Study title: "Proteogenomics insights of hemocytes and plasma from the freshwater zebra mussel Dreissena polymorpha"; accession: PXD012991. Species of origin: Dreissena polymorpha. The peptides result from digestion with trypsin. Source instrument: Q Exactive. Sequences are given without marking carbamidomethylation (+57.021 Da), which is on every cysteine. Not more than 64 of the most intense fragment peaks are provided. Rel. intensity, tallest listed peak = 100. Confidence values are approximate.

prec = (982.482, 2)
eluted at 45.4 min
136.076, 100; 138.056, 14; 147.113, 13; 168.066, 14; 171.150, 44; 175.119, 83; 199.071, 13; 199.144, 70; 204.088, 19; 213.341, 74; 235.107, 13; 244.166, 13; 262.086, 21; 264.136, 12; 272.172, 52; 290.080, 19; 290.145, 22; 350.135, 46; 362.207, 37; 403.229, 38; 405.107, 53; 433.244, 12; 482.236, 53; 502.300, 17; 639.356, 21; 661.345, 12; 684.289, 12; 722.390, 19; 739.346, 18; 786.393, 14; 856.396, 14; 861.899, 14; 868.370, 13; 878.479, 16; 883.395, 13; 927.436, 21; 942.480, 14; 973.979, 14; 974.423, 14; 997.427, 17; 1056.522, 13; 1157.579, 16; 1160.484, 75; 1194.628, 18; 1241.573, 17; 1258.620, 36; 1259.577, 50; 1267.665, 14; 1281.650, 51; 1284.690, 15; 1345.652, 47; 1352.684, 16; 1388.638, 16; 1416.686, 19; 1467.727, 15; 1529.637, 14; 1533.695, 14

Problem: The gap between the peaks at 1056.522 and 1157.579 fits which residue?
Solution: With a residue mass of 101.048, threonine (T) matches the gap of 101.057.

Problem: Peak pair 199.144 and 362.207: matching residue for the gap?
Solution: It works out to 163.063, which fits tyrosine (Y) (residue mass 163.063).

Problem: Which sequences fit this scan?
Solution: VVYADASTTNGVM(ox)HVIDR (high)

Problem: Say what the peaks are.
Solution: 136.076 = Y immonium, 171.150 = a2, 175.119 = y1, 199.144 = b2, 235.107 = int YA, 290.145 = y2, 350.135 = int YAD, 362.207 = b3, 403.229 = y3, 433.244 = b4, 502.300 = y4, 639.356 = y5, 722.390 = y6-CH4SO, 786.393 = y6, 878.479 = y8-CH4SO, 942.480 = y8, 1056.522 = y9, 1157.579 = y10, 1194.628 = y11-CH4SO, 1258.620 = y11, 1281.650 = y12-CH4SO, 1345.652 = y12, 1352.684 = y13-CH4SO, 1416.686 = y13